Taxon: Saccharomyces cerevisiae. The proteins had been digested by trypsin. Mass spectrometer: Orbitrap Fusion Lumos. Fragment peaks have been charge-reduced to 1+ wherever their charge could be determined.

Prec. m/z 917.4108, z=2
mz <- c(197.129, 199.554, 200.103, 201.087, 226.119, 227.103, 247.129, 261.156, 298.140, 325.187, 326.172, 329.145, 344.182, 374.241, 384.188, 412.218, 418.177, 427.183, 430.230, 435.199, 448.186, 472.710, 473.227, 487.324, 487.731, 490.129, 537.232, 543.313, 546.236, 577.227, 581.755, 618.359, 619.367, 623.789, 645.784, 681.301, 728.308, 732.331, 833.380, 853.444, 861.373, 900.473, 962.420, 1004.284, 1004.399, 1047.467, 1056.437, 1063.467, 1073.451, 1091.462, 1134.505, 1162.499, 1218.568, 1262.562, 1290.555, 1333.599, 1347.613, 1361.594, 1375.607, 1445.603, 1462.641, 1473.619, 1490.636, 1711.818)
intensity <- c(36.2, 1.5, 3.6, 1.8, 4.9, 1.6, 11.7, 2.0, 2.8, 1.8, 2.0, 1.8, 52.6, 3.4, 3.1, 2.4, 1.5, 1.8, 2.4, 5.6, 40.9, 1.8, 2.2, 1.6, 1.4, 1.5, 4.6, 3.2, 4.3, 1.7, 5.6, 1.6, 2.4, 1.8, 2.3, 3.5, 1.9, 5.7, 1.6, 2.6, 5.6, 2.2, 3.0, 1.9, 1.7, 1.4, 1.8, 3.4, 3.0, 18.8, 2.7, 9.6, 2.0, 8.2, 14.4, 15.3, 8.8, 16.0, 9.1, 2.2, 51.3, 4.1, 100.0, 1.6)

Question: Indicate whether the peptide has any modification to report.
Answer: None to report.

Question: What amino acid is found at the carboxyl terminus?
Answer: Glutamate [E].

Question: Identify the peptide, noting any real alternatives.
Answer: DYRPAEETEAQAEPVE (confident, 99%)

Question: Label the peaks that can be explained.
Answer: 1490.636 b13 | 344.182 y3 | 1462.641 a13 | 197.129 PV internal | 1091.462 b9 | 1361.594 b12 | 1333.599 a12 | 1290.555 b11 | 247.129 y2 | 1162.499 b10 | 1262.562 a11 | 732.331 b6 | 861.373 b7 | 435.199 b3 | 581.755 b10 2+ | 537.232 b9-H2O 2+ | 546.236 b9 2+ | 1473.619 b13-NH3 | 200.103 AQ internal | 681.301 b12 2+ | 1063.467 a9 | 962.420 b8 | 1073.451 b9-H2O | 298.140 PAE internal | 1134.505 a10 | 645.784 b11 2+ | 473.227 y4 | 326.172 y3-H2O | 201.087 AE internal | 472.710 b8-H2O 2+ | 329.145 EAQ internal | 427.183 PAEE internal | 227.103 EP internal | 833.380 a7

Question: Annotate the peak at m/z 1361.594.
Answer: The peak at m/z 1361.594 is the ion b12, which here means the first 12 residues (DYRPAEETEAQA), charge 1+.

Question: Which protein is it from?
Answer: Small ribosomal subunit protein uS3 (RPS3, P05750), residues 224 to 239.